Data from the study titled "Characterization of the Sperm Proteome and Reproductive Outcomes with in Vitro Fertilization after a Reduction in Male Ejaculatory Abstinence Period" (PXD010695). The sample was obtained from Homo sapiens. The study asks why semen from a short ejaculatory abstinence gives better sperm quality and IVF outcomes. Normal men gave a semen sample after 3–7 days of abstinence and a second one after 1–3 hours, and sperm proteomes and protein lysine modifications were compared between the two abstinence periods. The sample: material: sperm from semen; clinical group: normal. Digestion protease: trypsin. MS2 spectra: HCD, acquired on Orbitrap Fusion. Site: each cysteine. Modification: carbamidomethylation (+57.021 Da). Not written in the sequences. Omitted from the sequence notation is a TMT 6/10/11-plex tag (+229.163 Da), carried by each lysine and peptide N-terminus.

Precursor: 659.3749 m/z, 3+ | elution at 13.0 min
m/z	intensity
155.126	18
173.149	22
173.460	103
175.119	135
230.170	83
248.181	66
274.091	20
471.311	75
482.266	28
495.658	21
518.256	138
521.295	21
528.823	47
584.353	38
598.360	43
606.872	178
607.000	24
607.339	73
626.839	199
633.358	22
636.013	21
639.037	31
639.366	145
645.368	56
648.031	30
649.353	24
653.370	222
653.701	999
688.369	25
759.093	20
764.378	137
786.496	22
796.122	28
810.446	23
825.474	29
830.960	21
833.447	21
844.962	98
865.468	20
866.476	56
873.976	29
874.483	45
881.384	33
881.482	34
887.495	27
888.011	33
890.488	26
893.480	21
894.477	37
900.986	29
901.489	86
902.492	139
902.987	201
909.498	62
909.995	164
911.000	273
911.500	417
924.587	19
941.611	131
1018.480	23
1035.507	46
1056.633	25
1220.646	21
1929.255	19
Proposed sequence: GAYQDRDKPAQIR
Confidence: 99%
Not ruled out: n/a
Calculated mass: 1975.1005 Da
Error: +1.2 ppm
Bond coverage: 8 of 12
Protein: T-complex protein 1 subunit delta (CCT4, P50991)
Residues: 22-34
Observed mass: 1975.103 Da
Order not shown by the fragments: G1-Y3, P9-Q11
Peak labels: 175.119 -> y1, 230.170 -> cleaved tag, 471.311 -> y6^2, 518.256 -> b7^2, 521.295 -> b3, 528.823 -> y7^2, 584.353 -> y5, 598.360 -> y8-17^2, 606.872 -> y8^2, 649.353 -> b4, 653.370 -> prec-18^3, 653.701 -> prec-17^3, 688.369 -> b8-17^2, 764.378 -> b5, 844.962 -> b11^2, 924.587 -> y6-17, 941.611 -> y6, 1018.480 -> b7-17, 1035.507 -> b7, 1056.633 -> y7